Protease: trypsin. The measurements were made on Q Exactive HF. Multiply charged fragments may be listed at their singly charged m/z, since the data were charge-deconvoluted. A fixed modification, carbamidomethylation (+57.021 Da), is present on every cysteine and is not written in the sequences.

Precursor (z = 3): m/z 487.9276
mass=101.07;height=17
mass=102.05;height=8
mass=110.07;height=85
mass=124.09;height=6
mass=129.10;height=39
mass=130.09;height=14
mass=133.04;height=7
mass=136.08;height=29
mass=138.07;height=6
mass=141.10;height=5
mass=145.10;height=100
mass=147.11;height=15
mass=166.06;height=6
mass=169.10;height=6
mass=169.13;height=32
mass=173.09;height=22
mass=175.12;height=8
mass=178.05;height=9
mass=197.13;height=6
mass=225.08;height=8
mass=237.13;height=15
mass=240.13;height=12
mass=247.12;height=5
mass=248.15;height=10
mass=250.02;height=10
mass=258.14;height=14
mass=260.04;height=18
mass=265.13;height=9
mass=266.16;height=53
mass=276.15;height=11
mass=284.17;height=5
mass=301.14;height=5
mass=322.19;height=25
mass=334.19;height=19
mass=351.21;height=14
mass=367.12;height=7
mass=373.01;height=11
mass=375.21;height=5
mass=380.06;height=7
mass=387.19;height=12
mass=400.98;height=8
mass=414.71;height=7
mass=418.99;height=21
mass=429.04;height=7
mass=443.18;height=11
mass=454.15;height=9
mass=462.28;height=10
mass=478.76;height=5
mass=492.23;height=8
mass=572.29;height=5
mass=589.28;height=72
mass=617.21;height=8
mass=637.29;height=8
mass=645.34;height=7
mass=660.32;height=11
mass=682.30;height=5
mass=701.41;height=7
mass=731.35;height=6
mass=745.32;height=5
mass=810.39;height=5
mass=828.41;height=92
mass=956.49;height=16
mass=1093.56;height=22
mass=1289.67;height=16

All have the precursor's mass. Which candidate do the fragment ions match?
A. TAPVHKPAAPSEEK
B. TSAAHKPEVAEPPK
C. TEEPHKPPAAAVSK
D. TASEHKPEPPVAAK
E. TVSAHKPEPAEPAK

Answer: A
Looking at matched b and y ions, we get 14 for A, 1 for B, 1 for C, 5 for D and 2 for E.

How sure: near certain, 99%
Ion assignments:
147.11,y1
276.15,y2
492.23,y4
589.28,y5
660.32,y6
731.35,y7
828.41,y8
414.71,y8++
956.49,y9
478.76,y9++
1093.56,y10
1289.67,y12
645.34,y12++
173.09,b2
129.10,y1-H2O
130.09,y1-NH3
258.14,y2-H2O
387.19,y3-H2O
810.39,y8-H2O
351.21,b4-H2O
145.10,a2
141.10,AP-CO internal
169.10,AP internal
169.13,PV-CO internal
197.13,PV internal
237.13,VH internal
240.13,PAA internal
266.16,HK internal
334.19,PVH internal
443.18,PSEE internal
462.28,PVHK internal
102.05,imm E
110.07,imm H